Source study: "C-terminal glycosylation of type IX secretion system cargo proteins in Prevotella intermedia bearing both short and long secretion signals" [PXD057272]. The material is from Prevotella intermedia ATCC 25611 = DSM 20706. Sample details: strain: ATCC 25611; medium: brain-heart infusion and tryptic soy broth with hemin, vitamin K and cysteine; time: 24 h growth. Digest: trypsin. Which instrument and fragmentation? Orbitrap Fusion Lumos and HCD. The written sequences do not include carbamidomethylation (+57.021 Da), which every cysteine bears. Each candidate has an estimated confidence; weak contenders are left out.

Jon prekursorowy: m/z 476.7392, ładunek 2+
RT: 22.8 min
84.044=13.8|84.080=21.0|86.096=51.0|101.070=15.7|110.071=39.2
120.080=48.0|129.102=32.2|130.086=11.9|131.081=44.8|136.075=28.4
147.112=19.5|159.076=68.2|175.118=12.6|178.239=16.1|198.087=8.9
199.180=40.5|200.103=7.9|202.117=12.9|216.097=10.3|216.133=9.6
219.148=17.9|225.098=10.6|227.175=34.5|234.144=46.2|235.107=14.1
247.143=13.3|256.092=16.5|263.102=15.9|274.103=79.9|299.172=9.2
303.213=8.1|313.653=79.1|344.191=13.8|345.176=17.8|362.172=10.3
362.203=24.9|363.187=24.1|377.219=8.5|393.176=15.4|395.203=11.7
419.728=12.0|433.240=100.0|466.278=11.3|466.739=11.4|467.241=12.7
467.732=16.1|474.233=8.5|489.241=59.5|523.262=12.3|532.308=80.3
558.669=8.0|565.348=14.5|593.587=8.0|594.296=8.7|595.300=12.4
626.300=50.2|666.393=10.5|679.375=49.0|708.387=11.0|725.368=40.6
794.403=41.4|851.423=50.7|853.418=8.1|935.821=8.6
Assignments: {"y1": 147.112, "y2": 234.144, "y3": 362.203, "y4": 433.240, "y5": 532.308, "y6": 679.375, "y7": 794.403, "y8": 851.423, "b2": 159.076, "b3": 274.103, "y1-H2O": 129.102, "y1-NH3": 130.086, "y2-H2O": 216.133, "y3-H2O": 344.191, "y3-NH3": 345.176, "b3-H2O": 256.092, "a2": 131.081, "prec-H2O++": 467.732, "internal-QS-H2O": 198.087, "internal-AQ": 200.103, "internal-QS": 216.097, "internal-FV-CO": 219.148, "internal-DF-CO": 235.107, "internal-FV": 247.143, "internal-DF": 263.102, "internal-VAQ": 299.172, "internal-DFV": 362.172, "Imm-Q-NH3": 84.044, "Imm-K-NH3": 84.080, "Imm-Q": 101.070, "Imm-F": 120.080}
Leading candidate: TGDFVAQSK (confident, 99%)
Elemental formula: C41H65N11O15 | Calculated mass: 951.4662 Da | Mass error: -2.4 ppm | Share of listed intensity explained: 57% | Bond coverage: 8 of 8